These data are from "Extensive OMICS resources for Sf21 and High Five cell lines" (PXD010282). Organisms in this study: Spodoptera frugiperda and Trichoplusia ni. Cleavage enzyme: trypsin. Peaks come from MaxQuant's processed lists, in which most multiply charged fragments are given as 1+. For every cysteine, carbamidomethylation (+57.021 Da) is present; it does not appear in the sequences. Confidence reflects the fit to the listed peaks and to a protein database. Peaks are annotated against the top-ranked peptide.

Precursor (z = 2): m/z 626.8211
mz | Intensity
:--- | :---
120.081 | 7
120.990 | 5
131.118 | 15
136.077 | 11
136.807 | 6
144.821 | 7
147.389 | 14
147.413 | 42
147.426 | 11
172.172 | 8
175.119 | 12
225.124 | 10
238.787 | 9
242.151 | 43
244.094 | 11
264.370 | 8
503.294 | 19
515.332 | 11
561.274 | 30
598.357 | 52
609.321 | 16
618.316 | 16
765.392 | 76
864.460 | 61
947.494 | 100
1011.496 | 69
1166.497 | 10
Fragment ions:
mz,ion
175.12,y1
503.29,y4
765.39,y6
864.46,y7
1011.50,y8
242.15,b2
947.49,y8-CH4SO
561.27,y9-H2O++
225.12,b2-NH3
120.08,F immonium
Likeliest peptide: IQM[Oxidation]VFDNLTR (confident)
Modified residues: oxidation on M3; Elemental formula: C54H89N15O17S; Bond coverage: 5 of 9; From protein: Nuclear receptor-binding protein homolog (LOC113508812, A0A7E5X4W5); Location: 86-95; Protein's organism: Trichoplusia ni; Stretches of unproven order: I1-Q2, F5-D6, N7-T9